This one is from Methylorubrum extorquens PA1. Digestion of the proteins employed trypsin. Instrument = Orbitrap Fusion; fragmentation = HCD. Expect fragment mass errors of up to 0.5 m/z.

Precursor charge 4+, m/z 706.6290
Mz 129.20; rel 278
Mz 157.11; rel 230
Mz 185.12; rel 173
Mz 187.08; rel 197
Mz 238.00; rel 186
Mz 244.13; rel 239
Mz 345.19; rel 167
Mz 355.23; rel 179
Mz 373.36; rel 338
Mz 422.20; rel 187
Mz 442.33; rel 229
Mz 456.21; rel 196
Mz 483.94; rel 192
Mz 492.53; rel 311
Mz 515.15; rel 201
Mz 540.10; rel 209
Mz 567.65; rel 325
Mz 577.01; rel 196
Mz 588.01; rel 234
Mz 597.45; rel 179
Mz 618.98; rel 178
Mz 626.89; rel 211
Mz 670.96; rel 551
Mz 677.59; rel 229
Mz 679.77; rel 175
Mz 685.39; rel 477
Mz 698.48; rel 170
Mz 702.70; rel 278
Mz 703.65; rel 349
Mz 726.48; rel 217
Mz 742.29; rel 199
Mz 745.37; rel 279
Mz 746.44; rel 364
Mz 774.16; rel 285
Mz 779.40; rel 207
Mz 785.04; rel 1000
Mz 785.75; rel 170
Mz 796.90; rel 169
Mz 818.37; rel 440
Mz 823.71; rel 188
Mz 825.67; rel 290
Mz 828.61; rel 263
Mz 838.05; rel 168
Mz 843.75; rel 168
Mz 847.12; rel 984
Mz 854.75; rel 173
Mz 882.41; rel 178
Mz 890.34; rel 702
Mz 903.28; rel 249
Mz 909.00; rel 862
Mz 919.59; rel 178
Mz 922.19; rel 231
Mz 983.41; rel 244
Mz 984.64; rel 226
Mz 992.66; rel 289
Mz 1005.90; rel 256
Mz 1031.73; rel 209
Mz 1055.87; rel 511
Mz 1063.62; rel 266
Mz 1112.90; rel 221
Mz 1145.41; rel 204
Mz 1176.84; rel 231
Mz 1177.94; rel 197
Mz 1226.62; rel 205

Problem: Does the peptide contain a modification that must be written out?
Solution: Yes, the peptide is modified: oxidation on M23.

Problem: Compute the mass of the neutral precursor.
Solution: 2822.487 Da, where the mass equals 4 times (m/z − 1.00728).

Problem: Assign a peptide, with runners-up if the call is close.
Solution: VGESVEIVGIRPTTTTTVTGVEM(ox)FRK [high, 99%]

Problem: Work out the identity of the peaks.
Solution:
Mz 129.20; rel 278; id a2 or y1-H2O
Mz 157.11; rel 230; id b2
Mz 185.12; rel 173; id ?
Mz 187.08; rel 197; id ?
Mz 238.00; rel 186; id ?
Mz 244.13; rel 239; id ?
Mz 345.19; rel 167; id a4
Mz 355.23; rel 179; id b4-H2O
Mz 373.36; rel 338; id b4
Mz 422.20; rel 187; id ?
Mz 442.33; rel 229; id ?
Mz 456.21; rel 196; id ?
Mz 483.94; rel 192; id ?
Mz 492.53; rel 311; id y8(2+) or b10(2+)
Mz 515.15; rel 201; id ?
Mz 540.10; rel 209; id ?
Mz 567.65; rel 325; id ?
Mz 577.01; rel 196; id ?
Mz 588.01; rel 234; id ?
Mz 597.45; rel 179; id y4
Mz 618.98; rel 178; id b12(2+)
Mz 626.89; rel 211; id ?
Mz 670.96; rel 551; id ?
Mz 677.59; rel 229; id ?
Mz 679.77; rel 175; id ?
Mz 685.39; rel 477; id ?
Mz 698.48; rel 170; id ?
Mz 702.70; rel 278; id ?
Mz 703.65; rel 349; id ?
Mz 726.48; rel 217; id y5
Mz 742.29; rel 199; id ?
Mz 745.37; rel 279; id ?
Mz 746.44; rel 364; id ?
Mz 774.16; rel 285; id ?
Mz 779.40; rel 207; id ?
Mz 785.04; rel 1000; id y21(3+)
Mz 785.75; rel 170; id ?
Mz 796.90; rel 169; id ?
Mz 818.37; rel 440; id ?
Mz 823.71; rel 188; id ?
Mz 825.67; rel 290; id y6
Mz 828.61; rel 263; id ?
Mz 838.05; rel 168; id ?
Mz 843.75; rel 168; id ?
Mz 847.12; rel 984; id y23(3+)
Mz 854.75; rel 173; id ?
Mz 882.41; rel 178; id y7
Mz 890.34; rel 702; id ?
Mz 903.28; rel 249; id ?
Mz 909.00; rel 862; id y25(3+)
Mz 919.59; rel 178; id ?
Mz 922.19; rel 231; id ?
Mz 983.41; rel 244; id y8 or b10
Mz 984.64; rel 226; id ?
Mz 992.66; rel 289; id ?
Mz 1005.90; rel 256; id ?
Mz 1031.73; rel 209; id ?
Mz 1055.87; rel 511; id y19(2+)
Mz 1063.62; rel 266; id ?
Mz 1112.90; rel 221; id ?
Mz 1145.41; rel 204; id ?
Mz 1176.84; rel 231; id y21(2+)
Mz 1177.94; rel 197; id ?
Mz 1226.62; rel 205; id y22(2+)